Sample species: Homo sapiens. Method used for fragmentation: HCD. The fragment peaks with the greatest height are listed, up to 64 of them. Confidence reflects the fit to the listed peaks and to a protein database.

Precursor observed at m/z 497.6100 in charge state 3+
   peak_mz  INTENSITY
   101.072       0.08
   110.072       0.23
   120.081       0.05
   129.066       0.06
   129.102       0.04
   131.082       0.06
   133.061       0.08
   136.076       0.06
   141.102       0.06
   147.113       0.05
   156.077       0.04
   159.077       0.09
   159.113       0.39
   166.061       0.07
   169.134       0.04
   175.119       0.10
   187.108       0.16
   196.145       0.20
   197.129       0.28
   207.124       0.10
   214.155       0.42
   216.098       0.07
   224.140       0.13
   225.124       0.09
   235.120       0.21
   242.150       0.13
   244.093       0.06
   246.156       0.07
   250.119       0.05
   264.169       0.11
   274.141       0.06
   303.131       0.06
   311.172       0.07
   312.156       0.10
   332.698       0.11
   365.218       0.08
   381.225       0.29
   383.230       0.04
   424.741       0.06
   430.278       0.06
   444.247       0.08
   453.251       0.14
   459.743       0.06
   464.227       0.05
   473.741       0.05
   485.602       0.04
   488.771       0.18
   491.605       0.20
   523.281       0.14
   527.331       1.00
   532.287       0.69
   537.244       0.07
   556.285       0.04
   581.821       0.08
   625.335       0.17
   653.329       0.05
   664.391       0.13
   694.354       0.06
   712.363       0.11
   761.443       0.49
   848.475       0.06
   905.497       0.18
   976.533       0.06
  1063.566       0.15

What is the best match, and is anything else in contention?
QLSVSAGSPHPAIAR (0.99)

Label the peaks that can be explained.
a1 101.072
immonium H 110.072
internal AG 129.066
internal SA-CO 131.082
internal SA 159.077
internal SV-CO 159.113
y1 175.119
internal SV 187.108
internal PH-CO 207.124
a2 214.155
internal SAG 216.098
b2-H2O 224.140
b2-NH3 225.124
internal PH 235.120
b2 242.150
y2 246.156
y5^2 264.169
internal SVS 274.141
internal SAGS 303.131
b3-H2O 311.172
b3-NH3 312.156
y6^2 332.698
y7^2 381.225
y8^2 424.741
y4 430.278
y9-H2O^2 444.247
y9^2 453.251
b10-H2O^2 473.741
y10^2 488.771
parent-H2O^3 491.605
y11-H2O^2 523.281
y5 527.331
y11^2 532.287
y12^2 581.821
y13^2 625.335
y6 664.391
b8-H2O 712.363
y7 761.443
y8 848.475
y9 905.497
y10 976.533
y11 1063.566

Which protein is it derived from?
Complement C4-A (C4A, P0C0L4), residues 445 to 459; the same sequence is also encoded elsewhere (other genes: 1).

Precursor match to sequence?
The deviation from the calculated m/z of 497.6073 is +5.4 ppm.

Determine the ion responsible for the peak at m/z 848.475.
The peak at m/z 848.475 belongs to y8, i.e. the last 8 residues (SPHPAIAR), charge 1+.

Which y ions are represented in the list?
y1, y2, y4, y5, y6, y7, y8, y9, y10, y11, y12 and y13.